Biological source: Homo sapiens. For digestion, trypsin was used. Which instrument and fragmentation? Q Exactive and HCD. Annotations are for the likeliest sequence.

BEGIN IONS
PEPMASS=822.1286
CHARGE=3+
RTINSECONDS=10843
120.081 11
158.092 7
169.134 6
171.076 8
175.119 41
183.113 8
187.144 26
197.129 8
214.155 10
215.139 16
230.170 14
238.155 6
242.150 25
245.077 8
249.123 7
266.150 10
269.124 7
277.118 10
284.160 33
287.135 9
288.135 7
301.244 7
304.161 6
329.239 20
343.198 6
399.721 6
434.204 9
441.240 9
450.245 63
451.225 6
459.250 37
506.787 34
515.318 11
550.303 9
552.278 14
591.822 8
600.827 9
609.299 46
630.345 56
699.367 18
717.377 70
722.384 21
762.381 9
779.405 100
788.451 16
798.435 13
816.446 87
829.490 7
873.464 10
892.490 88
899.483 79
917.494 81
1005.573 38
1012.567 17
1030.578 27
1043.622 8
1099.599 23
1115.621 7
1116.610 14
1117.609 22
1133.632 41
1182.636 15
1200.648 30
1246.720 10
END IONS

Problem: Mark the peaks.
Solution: y(1) +R (175.119), y(2) +E (304.161), y(3) +F (451.225), y(4) +T (552.278), y(5) +G (609.299), y(6) +L (722.384), y(7) +G (779.405), y(8) +I (892.490), y(9) +I (1005.573), y(10) +Q (1133.632), y(11) +L (1246.720), b(1) +[TMT6plex]-V (329.239), b(2) +W (515.318), b(3) +D (630.345), b(4) +S (717.377), b(5) +V (816.446), b(6) +T (917.494), b(7) +L (1030.578), b(8) +S (1117.609), y(1)-NH3 (158.092), y(2)-NH3 (287.135), y(3)-NH3 (434.204), y(7)-NH3 (762.381), y(10)-H2O (1115.621), y(10)-NH3 (1116.610), b(4)-H2O (699.367), b(5)-H2O (798.435), b(6)-H2O (899.483), b(7)-H2O (1012.567), b(8)-H2O (1099.599), b(9)-H2O (1200.648), a(1) (301.244), a(5) (788.451), int TL-CO (187.144), int TL-H2O (197.129), int LQ-CO (214.155), int TL (215.139), int LQ (242.150), int TF (249.123), int FE (277.118), int TLQ (343.198), imm. F (120.081), cleaved tag (230.170)

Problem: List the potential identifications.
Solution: [TMT6plex]-VWDSVTLSTLQIIGLGTFER
Estimated confidence: secure